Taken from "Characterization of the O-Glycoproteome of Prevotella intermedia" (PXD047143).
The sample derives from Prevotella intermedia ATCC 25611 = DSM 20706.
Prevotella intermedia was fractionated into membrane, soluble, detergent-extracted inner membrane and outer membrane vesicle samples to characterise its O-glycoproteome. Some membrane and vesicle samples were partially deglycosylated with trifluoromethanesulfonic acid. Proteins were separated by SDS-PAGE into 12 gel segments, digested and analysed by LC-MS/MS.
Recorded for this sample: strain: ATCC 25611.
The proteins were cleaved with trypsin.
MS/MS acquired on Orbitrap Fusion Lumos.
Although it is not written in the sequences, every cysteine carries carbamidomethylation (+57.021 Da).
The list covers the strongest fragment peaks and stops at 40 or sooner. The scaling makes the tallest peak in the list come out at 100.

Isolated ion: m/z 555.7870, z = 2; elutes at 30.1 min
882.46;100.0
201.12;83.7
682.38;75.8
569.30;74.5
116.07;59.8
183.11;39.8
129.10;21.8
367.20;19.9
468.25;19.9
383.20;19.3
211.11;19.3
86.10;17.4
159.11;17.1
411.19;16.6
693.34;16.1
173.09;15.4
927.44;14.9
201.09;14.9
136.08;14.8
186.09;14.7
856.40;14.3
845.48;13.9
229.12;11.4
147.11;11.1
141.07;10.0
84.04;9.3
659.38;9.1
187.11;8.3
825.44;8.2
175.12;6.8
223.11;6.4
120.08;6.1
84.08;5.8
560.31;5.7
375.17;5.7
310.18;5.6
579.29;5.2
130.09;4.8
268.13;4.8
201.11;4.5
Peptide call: EVGE[Methyl]ITTGYK
Confidence in the match: 90%
Calculated monoisotopic mass: 1109.5605 Da | Error: -0.9 ppm | Matched intensity: 67% | Cleavages seen: 8 of 9 | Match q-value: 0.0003 | Taxon: Prevotella intermedia | Precursor neutral mass: 1109.559 Da
Annotation: 84.04: Imm-E-H2O, 84.08: Imm-K-NH3, 86.10: Imm-L/I, 129.10: y1-H2O, 130.09: y1-NH3, 136.08: Imm-Y, 147.11: y1, 173.09: internal-GE[Methyl]-CO, 201.09: internal-GE[Methyl], 201.12: a2, 211.11: b2-H2O, 229.12: b2, 268.13: b3-H2O, 310.18: y2, 367.20: y3, 411.19: b4-H2O, 468.25: y4, 569.30: y5, 682.38: y6, 825.44: y7, 882.46: y8